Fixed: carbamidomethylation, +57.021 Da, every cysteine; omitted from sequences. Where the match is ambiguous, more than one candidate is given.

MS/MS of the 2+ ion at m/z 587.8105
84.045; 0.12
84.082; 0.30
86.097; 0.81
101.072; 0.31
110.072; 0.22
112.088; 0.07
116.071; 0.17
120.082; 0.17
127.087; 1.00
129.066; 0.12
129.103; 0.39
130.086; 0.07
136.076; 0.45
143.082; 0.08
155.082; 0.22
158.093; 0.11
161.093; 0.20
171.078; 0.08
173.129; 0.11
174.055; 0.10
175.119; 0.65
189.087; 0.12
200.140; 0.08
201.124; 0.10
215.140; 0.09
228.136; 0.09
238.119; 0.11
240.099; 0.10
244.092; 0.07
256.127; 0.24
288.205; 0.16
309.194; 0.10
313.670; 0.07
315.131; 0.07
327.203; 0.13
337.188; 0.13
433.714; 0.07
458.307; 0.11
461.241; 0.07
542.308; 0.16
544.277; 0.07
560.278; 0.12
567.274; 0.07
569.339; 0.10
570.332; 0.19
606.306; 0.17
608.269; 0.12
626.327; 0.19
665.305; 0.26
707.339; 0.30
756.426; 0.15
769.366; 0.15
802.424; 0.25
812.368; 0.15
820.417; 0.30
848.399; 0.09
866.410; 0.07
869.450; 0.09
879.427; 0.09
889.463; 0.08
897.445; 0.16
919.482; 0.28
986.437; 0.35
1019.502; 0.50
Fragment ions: imm. E-H2O = 84.045, imm. K-NH3 = 84.082, imm. L/I = 86.097, a2 = 127.087, y1-H2O = 129.103, y1-NH3 = 130.086, b2 = 155.082, a3 = 228.136, b3-H2O = 238.119, b3 = 256.127, internal-GAEG = 315.131, b4-H2O = 337.188, y5 = 461.241, y6 = 608.269, y7 = 707.339, y8-CH4SO = 756.426, y8-H2O = 802.424, y8 = 820.417, y9 = 919.482
Peptide: GPTVLVM(+15.99)GAEGK
Assignment confidence: 99%
Mods: oxidation on M7; Theoretical neutral mass: 1173.6064 Da; Precursor error: +0.1 ppm; Share of listed intensity explained: 41%; Cleavages seen: 6 of 11; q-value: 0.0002; From protein: 23S rRNA (guanosine-2'-O-)-methyltransferase RlmB (rlmB, Q9HUM8); Organism: Pseudomonas aeruginosa; Precursor neutral mass: 1173.606 Da; Order taken from the database: G1-P2, G8-K12

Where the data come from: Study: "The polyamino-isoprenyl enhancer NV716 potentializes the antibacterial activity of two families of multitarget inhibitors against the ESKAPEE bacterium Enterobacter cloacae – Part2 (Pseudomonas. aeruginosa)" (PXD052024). organism=Pseudomonas aeruginosa BWHPSA046. The sample: strain: PAO1; material: total cell lysate; extract: streptavidin enrichment of desthiobiotin-clicked proteins. Proteins were cut into peptides with trypsin. The experiment used Q Exactive Plus as its mass spectrometer. These are deconvoluted peaks, so an ion of higher charge, the precursor included, can appear at its 1+ m/z.